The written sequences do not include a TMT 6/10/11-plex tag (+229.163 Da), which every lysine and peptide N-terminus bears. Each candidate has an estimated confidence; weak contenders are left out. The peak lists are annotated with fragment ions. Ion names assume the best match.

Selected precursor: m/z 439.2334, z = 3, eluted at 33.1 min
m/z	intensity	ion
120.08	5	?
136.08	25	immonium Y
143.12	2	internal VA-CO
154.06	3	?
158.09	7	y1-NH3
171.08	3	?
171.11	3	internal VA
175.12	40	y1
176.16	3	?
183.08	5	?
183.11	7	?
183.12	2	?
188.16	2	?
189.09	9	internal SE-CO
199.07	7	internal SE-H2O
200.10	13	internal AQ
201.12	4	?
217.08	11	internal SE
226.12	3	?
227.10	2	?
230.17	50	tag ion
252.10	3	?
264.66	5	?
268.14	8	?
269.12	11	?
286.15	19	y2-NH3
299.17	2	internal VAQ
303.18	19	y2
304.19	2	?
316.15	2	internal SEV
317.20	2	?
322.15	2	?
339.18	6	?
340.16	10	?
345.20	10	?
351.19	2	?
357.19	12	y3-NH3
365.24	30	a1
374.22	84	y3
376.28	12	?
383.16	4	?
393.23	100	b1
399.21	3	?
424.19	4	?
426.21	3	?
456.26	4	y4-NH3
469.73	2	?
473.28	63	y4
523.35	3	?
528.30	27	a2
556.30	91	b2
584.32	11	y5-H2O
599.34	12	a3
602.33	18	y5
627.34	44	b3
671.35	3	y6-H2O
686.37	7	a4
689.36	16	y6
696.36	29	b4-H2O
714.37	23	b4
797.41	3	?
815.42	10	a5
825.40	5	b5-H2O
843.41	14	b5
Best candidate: YYASEVAQR
Reliability: secure
PTMs: only the fixed ones; Precursor error: +1.0 ppm; Share of listed intensity explained: 86%; Bond coverage: 8 of 8; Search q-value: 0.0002; Measured neutral mass: 1314.678 Da; Residues the ladder does not order: none

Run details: The sample originates from Drosophila melanogaster. Recorded for this sample: run type: fraction series; strain: w1118; material: thorax (skeletal muscle), male; mixed conditions: age 1 week and 8 weeks; fraction: 15. The peptides come from proteins digested with trypsin. MS/MS on Orbitrap Fusion, fragmentation by HCD.